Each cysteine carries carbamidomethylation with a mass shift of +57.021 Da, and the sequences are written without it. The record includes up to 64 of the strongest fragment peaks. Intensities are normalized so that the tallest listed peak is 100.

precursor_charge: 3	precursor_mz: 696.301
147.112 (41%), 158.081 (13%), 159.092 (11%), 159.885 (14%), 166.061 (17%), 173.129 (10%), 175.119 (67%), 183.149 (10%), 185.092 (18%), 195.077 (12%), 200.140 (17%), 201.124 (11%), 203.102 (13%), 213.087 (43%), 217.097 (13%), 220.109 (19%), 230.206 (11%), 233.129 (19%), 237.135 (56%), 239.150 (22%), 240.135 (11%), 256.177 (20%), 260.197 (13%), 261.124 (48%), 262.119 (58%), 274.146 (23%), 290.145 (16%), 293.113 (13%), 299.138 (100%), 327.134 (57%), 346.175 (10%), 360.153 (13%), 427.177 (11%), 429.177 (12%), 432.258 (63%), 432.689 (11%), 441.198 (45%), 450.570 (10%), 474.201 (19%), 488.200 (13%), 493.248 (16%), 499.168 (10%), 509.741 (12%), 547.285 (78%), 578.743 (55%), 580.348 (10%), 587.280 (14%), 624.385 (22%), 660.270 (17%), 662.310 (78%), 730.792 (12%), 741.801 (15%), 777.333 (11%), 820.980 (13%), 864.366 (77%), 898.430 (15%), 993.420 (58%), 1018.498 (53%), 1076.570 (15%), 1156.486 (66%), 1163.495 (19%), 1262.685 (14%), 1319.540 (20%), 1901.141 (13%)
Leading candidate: ETFNLYYYESDN(+0.98)DKER - almost certain
Modified residues: deamidation on N12
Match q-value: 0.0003
Taxon: Homo sapiens
Observed mass: 2085.881 Da
Residues whose order the peaks leave open: E1-L5, K14-E15
Labelled peaks:
| m/z | ion |
|---|---|
| 299.138 | internal YY-CO |
| 662.310 | y5 |
| 547.285 | y4 |
| 864.366 | y7 |
| 175.119 | y1 |
| 1156.486 | y9 |
| 432.258 | y3 |
| 262.119 | internal FN |
| 993.420 | y8 |
| 327.134 | internal YY |
| 578.743 | y9^2 |
| 213.087 | b2-H2O |
| 274.146 | y4^2 |
| 1319.540 | y10 |
| 474.201 | b4-H2O |
| 660.270 | y10^2 |
| 741.801 | y11^2 |
| 587.280 | b5-H2O |
| 360.153 | b3-H2O |
| 203.102 | a2 |
| 293.113 | internal YE |
| 488.200 | y8-H2O^2 |
| 432.689 | y7^2 |
| 777.333 | y6 |

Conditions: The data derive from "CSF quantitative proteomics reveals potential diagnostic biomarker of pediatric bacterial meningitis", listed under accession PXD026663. This sample is of Homo sapiens origin. The sample: material: cerebrospinal fluid. Peptides were generated by digestion with trypsin. Acquired on Q Exactive. Processing: isotope clusters collapsed and converted to charge 1; other peaks left as measured.